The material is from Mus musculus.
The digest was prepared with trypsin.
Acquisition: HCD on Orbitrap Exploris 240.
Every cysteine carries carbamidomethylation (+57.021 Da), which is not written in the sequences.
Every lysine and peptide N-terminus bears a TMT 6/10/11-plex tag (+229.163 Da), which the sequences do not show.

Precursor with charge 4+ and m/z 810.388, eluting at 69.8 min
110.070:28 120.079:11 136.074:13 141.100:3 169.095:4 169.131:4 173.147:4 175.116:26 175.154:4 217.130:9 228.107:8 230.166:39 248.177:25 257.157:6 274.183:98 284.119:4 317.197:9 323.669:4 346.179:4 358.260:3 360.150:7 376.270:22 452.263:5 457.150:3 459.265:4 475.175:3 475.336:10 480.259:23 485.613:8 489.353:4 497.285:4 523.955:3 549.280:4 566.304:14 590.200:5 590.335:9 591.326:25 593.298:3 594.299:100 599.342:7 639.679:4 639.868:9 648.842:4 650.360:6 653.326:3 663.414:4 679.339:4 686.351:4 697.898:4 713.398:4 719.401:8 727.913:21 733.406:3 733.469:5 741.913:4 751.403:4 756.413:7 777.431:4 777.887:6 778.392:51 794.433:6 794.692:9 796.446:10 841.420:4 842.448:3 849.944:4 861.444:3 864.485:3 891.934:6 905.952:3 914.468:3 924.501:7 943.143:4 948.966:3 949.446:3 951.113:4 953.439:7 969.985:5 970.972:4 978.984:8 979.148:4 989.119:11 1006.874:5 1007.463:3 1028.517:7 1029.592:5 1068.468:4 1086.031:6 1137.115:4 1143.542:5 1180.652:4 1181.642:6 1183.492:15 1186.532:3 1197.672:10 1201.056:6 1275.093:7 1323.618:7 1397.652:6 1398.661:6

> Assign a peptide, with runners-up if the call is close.
- SYNPFDDDVEEEDTRPAPWKDVR | almost certain

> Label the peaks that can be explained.
b3: 594.30
y2: 274.18
intact tag: 230.17
y1: 175.12
b2: 480.26
y10++: 727.91
b8: 1183.49
a3: 566.30
imm Y: 136.07
imm F: 120.08
b21+++: 989.12
y8: 1197.67
y8-H2O++: 590.34
b1: 317.20
y10+++: 485.61
y10-NH3++: 719.40
y14++: 978.98
int PAPWKD: 924.50
int PFD: 360.15
y15++: 1028.52
b6: 953.44
y8++: 599.34
int PWKD: 756.41
y16++: 1086.03
y2-NH3: 257.16
y18++: 1201.06
y17++: 1143.54
int PFDDD: 590.20
y6: 1029.59
y14-H2O++: 969.99
a2: 452.26
b7: 1068.47
int PA: 169.10
y12++: 849.94
y8-NH3: 1180.65
y13++: 914.47
y13-NH3++: 905.95
int PA-CO: 141.10
y11+++: 523.96
int PFDD: 475.18